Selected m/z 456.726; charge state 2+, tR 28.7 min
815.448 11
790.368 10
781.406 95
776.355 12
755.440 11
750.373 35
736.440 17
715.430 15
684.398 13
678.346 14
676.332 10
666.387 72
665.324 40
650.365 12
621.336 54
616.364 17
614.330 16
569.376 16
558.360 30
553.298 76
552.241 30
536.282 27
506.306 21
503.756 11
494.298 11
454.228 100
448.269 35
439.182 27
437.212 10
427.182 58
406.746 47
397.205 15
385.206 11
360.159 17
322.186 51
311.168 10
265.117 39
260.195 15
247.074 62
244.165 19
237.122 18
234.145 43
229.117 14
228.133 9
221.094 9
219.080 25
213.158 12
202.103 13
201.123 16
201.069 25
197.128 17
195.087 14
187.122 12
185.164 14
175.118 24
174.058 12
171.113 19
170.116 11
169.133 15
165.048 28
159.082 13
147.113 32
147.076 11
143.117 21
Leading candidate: MDIVGYSK, probability 0.99
Elemental formula: C40H65N9O13S; Calculated mass: 911.4423 Da; Intensity explained: 34%; Bond coverage: 7 of 7; Precursor neutral mass: 911.437 Da; Residues whose order the peaks leave open: none
What each peak is:
147.113: y1
234.145: y2
397.205: y3
454.228: y4
553.298: y5
666.387: y6
781.406: y7
247.074: b2
360.159: b3
219.080: a2
385.206: int DIVG

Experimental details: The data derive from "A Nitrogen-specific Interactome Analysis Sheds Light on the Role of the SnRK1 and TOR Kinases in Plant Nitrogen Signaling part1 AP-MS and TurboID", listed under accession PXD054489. The specimen is from Arabidopsis thaliana. The study maps nitrogen-dependent interactomes of the SnRK1 and TOR kinase complexes in Arabidopsis PSB-D cell suspension cultures. Bait fusions were analysed by GSrhino affinity purification or TurboID proximity labeling, in triplicate, under 48 h nitrogen starvation or after 1 mM KNO3 repletion (15 min or 1 h), with wild-type or GFP-TurboID negative controls. Sample conditions: strain: PSB-D cell culture; material: cell suspension culture cells. The proteins underwent trypsin digestion. Acquisition instrument: Q Exactive.